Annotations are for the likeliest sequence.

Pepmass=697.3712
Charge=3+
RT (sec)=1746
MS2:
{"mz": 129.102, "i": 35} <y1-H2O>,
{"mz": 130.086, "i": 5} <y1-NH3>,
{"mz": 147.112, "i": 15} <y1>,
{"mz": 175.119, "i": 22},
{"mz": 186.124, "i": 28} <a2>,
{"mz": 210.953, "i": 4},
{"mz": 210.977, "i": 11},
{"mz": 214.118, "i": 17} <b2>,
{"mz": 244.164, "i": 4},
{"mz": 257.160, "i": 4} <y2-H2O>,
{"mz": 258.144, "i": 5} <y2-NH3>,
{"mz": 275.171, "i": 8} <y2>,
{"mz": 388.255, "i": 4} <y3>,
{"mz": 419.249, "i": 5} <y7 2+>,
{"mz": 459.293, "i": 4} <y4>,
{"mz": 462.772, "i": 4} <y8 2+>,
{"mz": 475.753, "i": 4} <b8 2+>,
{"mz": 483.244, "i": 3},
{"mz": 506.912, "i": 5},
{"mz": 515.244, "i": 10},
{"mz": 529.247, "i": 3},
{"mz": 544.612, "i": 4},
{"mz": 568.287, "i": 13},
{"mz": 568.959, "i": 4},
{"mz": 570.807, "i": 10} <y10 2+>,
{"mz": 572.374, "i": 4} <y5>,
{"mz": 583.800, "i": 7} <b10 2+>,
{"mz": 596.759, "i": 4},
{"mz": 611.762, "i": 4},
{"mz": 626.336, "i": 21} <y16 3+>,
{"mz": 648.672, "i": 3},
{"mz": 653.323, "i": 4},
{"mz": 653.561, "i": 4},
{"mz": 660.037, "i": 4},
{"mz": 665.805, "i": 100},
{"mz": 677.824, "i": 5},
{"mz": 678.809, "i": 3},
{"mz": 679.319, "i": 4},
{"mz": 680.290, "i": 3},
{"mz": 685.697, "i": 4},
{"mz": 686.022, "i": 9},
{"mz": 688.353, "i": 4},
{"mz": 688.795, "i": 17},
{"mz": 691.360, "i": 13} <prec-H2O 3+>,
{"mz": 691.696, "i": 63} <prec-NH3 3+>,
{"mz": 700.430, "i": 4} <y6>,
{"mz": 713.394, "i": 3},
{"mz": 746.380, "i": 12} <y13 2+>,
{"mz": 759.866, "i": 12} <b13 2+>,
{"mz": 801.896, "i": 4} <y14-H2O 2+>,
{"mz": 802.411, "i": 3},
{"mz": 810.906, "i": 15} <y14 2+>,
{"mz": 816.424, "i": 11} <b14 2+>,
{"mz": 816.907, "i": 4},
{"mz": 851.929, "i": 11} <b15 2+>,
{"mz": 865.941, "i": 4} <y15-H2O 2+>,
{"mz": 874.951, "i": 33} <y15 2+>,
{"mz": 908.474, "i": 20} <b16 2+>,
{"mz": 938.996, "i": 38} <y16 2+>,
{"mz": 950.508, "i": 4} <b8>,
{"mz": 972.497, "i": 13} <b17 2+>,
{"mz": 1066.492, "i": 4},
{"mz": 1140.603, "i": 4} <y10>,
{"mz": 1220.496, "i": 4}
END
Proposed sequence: NVKKEVHDSESHQLALQK
Chance of being right: 0.99
Could also be: none close
Calculated monoisotopic mass: 2089.0916 Da
Neutral mass: 2089.092 Da

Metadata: Taxonomy: Homo sapiens. Sample details: material: cultured breast cancer cells. Proteolysis: trypsin. Fragmentation | HCD.